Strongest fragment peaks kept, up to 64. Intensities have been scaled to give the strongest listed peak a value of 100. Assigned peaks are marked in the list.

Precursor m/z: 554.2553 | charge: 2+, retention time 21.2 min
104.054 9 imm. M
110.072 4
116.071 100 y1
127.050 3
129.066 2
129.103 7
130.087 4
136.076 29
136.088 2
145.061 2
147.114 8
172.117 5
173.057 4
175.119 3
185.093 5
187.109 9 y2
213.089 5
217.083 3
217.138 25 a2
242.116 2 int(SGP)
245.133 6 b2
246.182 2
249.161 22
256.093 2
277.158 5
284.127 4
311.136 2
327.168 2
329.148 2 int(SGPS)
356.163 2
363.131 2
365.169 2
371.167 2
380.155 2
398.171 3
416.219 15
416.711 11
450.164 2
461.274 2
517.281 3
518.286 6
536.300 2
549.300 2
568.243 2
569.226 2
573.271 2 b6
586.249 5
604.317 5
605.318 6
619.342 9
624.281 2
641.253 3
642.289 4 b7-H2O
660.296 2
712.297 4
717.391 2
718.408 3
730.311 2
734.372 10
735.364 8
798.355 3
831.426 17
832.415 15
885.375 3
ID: MISGPSSSSSAP (90%)
Modifications: none
Molecular formula: C44H74N12O19S
Precursor error: +4.2 ppm
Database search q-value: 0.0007
Protein match: Holocytochrome-c synthase (CYC3, P06182)

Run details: The specimen is from Saccharomyces cerevisiae. enzyme=trypsin. Dissociation method: HCD.